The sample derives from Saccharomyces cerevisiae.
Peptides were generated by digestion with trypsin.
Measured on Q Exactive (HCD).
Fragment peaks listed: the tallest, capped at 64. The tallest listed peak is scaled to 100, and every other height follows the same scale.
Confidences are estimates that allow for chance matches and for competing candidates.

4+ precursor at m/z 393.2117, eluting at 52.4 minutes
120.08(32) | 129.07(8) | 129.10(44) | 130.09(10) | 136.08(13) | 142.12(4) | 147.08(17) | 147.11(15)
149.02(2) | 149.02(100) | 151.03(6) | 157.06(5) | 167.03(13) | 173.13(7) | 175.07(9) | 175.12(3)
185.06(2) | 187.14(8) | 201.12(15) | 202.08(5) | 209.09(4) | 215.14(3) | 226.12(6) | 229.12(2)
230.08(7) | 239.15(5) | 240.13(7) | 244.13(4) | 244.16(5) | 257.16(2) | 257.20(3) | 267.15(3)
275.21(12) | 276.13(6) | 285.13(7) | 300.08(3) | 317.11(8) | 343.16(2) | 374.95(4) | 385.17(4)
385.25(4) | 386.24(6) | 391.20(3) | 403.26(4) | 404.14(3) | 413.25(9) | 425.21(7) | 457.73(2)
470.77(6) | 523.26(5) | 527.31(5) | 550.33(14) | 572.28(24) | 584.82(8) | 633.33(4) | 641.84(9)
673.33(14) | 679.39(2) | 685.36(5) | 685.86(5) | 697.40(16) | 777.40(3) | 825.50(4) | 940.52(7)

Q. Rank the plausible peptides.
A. ISSNDLDKFFQKK - 99%

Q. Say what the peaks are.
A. 147.11 [y_1], 275.21 [y_2], 403.26 [y_3], 550.33 [y_4], 697.40 [y_5], 825.50 [y_6], 413.25 [y_6^2], 940.52 [y_7], 470.77 [y_7^2], 527.31 [y_8^2], 584.82 [y_9^2], 641.84 [y_10^2], 685.36 [y_11^2], 201.12 [b_2], 129.10 [y_1-H2O], 130.09 [y_1-NH3], 257.20 [y_2-H2O], 385.25 [y_3-H2O], 386.24 [y_3-NH3], 633.33 [y_10-NH3^2], 385.17 [b_4-NH3], 173.13 [a_2], 317.11 [int SND], 343.16 [int NDL], 391.20 [int DKF], 404.14 [int SSND], 120.08 [F immonium], 685.86 [y_11^2 iso1]

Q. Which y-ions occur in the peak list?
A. y1, y2, y3, y4, y5, y6, y7, y8, y9, y10 and y11.